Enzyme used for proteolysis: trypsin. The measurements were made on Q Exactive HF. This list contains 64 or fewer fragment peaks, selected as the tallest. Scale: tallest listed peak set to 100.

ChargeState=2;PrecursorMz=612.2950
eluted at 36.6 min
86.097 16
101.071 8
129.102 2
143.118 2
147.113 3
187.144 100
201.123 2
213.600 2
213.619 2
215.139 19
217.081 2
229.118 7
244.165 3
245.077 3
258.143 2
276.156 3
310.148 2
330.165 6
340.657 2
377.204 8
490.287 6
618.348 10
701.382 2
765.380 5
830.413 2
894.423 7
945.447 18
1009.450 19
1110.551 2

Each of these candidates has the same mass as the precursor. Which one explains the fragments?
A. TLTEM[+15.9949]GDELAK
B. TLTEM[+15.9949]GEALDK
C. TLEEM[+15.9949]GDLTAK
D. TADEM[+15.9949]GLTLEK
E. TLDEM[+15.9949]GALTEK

Option E: TLDEM[+15.9949]GALTEK.

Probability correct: 0.99
Annotated peaks: 147.113 -> y1, 276.156 -> y2, 377.204 -> y3, 490.287 -> y4, 618.348 -> y6, 765.380 -> y7, 894.423 -> y8, 1009.450 -> y9, 215.139 -> b2, 330.165 -> b3, 129.102 -> y1-H2O, 258.143 -> y2-H2O, 701.382 -> y7-CH4SO, 945.447 -> y9-CH4SO, 187.144 -> a2, 201.123 -> LD-CO internal, 217.081 -> DE-CO internal, 229.118 -> LD internal, 245.077 -> DE internal, 86.097 -> Imm-L/I